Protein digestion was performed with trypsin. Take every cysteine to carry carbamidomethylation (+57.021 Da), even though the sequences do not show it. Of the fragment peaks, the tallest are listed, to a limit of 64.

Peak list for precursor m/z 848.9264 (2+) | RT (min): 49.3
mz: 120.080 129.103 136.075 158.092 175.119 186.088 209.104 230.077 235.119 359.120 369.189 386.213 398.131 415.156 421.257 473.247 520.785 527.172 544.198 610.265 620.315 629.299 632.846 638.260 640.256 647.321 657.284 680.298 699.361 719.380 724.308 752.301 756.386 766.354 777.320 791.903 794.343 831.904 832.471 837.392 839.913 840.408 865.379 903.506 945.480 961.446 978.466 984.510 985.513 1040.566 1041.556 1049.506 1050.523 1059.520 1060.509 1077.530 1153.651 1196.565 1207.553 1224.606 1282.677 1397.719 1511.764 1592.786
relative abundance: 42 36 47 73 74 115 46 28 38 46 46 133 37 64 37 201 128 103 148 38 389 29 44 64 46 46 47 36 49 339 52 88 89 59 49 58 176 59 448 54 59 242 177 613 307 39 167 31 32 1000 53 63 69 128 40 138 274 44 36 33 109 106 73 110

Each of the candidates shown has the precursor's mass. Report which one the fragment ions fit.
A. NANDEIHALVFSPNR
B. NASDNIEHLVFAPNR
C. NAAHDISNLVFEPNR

Best fit: A

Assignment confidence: 0.99
Ions assigned: imm. F at 120.080, a2 at 158.092, y1 at 175.119, b2 at 186.088, internal HA at 209.104, internal ND at 230.077, internal NDE at 359.120, y3-NH3 at 369.189, y3 at 386.213, b4-NH3 at 398.131, b4 at 415.156, internal HALV at 421.257, y4 at 473.247, y9(2+) at 520.785, b5-NH3 at 527.172, b5 at 544.198, y5 at 620.315, y11-H2O(2+) at 632.846, b6-NH3 at 640.256, b12-H2O(2+) at 647.321, b6 at 657.284, y12(2+) at 699.361, y6 at 719.380, y13(2+) at 756.386, b7-NH3 at 777.320, y14(2+) at 791.903, b7 at 794.343, y7 at 832.471, precursor-H2O(2+) at 839.913, precursor-NH3(2+) at 840.408, b8 at 865.379, y8 at 903.506, b9-NH3 at 961.446, b9 at 978.466, y9 at 1040.566, b10-H2O at 1059.520, b10-NH3 at 1060.509, b10 at 1077.530, y10 at 1153.651, b11 at 1224.606, y11 at 1282.677, y12 at 1397.719, y13 at 1511.764